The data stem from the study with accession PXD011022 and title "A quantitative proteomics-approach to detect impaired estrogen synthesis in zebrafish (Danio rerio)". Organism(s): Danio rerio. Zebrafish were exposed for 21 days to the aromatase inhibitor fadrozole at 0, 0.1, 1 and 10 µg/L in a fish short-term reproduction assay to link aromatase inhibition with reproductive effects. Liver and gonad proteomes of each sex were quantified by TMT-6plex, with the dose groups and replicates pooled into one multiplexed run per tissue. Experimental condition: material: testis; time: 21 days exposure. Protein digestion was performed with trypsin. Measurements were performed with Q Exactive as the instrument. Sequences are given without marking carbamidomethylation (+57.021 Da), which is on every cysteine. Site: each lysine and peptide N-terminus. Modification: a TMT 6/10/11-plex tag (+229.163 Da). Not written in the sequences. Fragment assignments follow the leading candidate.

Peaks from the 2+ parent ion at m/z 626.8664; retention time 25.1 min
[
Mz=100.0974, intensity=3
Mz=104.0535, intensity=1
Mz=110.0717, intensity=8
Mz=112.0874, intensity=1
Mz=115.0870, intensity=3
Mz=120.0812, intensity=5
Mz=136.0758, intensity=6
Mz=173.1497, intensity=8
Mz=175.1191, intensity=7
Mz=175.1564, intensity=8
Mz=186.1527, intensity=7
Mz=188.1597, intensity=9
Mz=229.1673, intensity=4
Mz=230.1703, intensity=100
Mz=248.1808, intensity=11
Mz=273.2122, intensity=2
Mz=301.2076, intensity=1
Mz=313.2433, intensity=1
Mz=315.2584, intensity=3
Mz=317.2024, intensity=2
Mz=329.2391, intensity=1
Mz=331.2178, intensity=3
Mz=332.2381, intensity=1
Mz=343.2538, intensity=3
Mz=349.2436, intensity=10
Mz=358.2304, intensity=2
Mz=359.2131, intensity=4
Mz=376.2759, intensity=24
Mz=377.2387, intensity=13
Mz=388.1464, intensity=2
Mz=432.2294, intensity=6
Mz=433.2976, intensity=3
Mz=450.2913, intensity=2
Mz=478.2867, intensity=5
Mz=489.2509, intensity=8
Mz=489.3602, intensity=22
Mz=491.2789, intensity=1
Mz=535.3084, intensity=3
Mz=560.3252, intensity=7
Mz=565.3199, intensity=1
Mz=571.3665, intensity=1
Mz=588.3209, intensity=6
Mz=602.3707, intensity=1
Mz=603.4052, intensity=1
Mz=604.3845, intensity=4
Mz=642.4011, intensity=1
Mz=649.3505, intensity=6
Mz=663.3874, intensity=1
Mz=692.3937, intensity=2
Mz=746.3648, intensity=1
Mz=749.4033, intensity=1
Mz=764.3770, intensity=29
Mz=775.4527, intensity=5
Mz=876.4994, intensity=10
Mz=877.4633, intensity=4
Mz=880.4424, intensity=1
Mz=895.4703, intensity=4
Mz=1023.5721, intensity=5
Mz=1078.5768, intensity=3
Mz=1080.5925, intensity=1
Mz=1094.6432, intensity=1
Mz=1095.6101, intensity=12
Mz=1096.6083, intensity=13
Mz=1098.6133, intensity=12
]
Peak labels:
376.2759: y1
489.3602: y2
604.3845: y3
775.4527: y5
876.4994: y6
377.2387: b1
478.2867: b2
535.3084: b3
649.3505: b4
764.3770: b5
877.4633: b6
746.3648: b5-H2O
349.2436: a1
450.2913: a2
388.1464: internal TGND
120.0812: Imm-F
230.1703: cleaved tag
Call: FTGNDLK 0.99
Formula: C51[13C]8H95N11[15N]2O16; Monoisotopic mass: 1251.7229 Da; Mass error: -3.7 ppm; Explained intensity: 56%; Source protein: Uncharacterized protein si:ch211-14a17.10 isoform X1 (si:ch211-14a17.10, A0AC58HQF3); Position in protein: 1303-1309; Residues whose order the peaks leave open: none